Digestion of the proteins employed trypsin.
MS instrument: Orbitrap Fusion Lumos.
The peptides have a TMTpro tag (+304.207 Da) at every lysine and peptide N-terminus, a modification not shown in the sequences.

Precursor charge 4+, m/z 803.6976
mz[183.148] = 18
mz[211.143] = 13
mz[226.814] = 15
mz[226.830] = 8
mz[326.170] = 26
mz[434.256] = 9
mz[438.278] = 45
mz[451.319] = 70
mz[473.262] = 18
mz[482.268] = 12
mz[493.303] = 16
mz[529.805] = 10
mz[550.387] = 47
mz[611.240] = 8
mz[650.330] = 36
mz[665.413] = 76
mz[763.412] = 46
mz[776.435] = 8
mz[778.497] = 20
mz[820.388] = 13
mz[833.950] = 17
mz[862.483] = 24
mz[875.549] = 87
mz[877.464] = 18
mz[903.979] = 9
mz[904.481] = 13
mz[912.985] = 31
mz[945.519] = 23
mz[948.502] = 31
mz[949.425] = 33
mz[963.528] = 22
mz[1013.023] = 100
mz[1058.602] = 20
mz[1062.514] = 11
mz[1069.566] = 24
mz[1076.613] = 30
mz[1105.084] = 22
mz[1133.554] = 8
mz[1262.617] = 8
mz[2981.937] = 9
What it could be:
* ETDIVTLPIQHDSAAELAQPLDVK: secure
Modifications: only the fixed ones
Theoretical neutral mass: 3210.7633 Da
Matched intensity: 86%
Residues the ladder does not order: T2-D3, P8-H11
Matched peaks:
mz[183.148] = 18 <internal LP-CO>
mz[211.143] = 13 <internal LP>
mz[226.814] = 15 <none>
mz[226.830] = 8 <none>
mz[326.170] = 26 <internal PLD>
mz[434.256] = 9 <b1>
mz[438.278] = 45 <y5++>
mz[451.319] = 70 <y1>
mz[473.262] = 18 <none>
mz[482.268] = 12 <none>
mz[493.303] = 16 <y6-H2O++>
mz[529.805] = 10 <none>
mz[550.387] = 47 <y2>
mz[611.240] = 8 <none>
mz[650.330] = 36 <b3>
mz[665.413] = 76 <y3>
mz[763.412] = 46 <b4>
mz[776.435] = 8 <b11++>
mz[778.497] = 20 <y4>
mz[820.388] = 13 <none>
mz[833.950] = 17 <b12++>
mz[862.483] = 24 <b5>
mz[875.549] = 87 <y5>
mz[877.464] = 18 <b13++>
mz[903.979] = 9 <b14-H2O++>
mz[904.481] = 13 <b14-H2O++ iso1>
mz[912.985] = 31 <b14++>
mz[945.519] = 23 <b6-H2O>
mz[948.502] = 31 <b15++>
mz[949.425] = 33 <none>
mz[963.528] = 22 <b6>
mz[1013.023] = 100 <b16++>
mz[1058.602] = 20 <b7-H2O>
mz[1062.514] = 11 <none>
mz[1069.566] = 24 <b17++>
mz[1076.613] = 30 <b7>
mz[1105.084] = 22 <b18++>
mz[1133.554] = 8 <none>
mz[1262.617] = 8 <none>
mz[2981.937] = 9 <none>